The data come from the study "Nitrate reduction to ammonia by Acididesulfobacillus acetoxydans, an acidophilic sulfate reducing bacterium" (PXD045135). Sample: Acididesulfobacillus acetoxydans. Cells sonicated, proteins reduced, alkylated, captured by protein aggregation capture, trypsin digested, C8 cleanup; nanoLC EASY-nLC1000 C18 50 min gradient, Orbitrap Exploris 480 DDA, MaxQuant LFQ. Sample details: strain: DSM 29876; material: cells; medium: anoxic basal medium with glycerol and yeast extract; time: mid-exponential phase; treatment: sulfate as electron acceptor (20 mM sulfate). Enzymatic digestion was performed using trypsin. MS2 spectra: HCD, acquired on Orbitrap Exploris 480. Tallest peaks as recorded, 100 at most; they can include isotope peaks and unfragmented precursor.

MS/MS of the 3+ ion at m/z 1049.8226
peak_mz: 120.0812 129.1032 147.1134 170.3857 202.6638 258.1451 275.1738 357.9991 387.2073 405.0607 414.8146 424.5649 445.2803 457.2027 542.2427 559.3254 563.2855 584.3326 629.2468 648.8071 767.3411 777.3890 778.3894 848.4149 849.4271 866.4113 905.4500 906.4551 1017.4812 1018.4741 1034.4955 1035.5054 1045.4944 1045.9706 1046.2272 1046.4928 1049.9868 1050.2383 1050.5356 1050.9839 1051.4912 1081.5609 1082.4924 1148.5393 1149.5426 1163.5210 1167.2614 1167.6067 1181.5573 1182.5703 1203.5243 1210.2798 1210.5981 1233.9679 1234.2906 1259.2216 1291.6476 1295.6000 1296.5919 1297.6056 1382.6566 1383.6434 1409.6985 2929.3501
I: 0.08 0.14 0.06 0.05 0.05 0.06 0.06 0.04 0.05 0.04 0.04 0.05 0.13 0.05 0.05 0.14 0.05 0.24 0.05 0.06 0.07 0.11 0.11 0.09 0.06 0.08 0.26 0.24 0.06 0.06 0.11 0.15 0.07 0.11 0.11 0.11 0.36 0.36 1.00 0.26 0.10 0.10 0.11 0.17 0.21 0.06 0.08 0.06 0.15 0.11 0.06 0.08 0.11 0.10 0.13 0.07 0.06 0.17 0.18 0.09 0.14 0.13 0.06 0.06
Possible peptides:
- ATFKDGM(ox)VTDVGGINDQSFNEGAW(diox)NGLQK | high
Modified residues: oxidation on M7 and dioxidation on W24 | Calculated monoisotopic mass: 3146.4251 Da | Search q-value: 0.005 | Order taken from the database: A1-D5, G6-M7, T9-D10, I14-Q17, S18-F19, G22-A23, G26-L27
Ion assignments: 147.1134: y1; 275.1738: y2; 445.2803: y4; 559.3254: y5; 777.3890: y6; 905.4500: y8; 1034.4955: y9; 1148.5393: y10; 1382.6566: y12; 563.2855: b5; 767.3411: b7; 866.4113: b8; 1082.4924: b10; 1181.5573: b11; 1295.6000: b13; 129.1032: y1-H2O; 258.1451: y2-NH3; 1017.4812: y9-NH3; 120.0812: Imm-F; 778.3894: y6 M+1; 906.4551: y8 M+1; 1035.5054: y9 M+1; 1149.5426: y10 M+1; 1182.5703: b11 M+1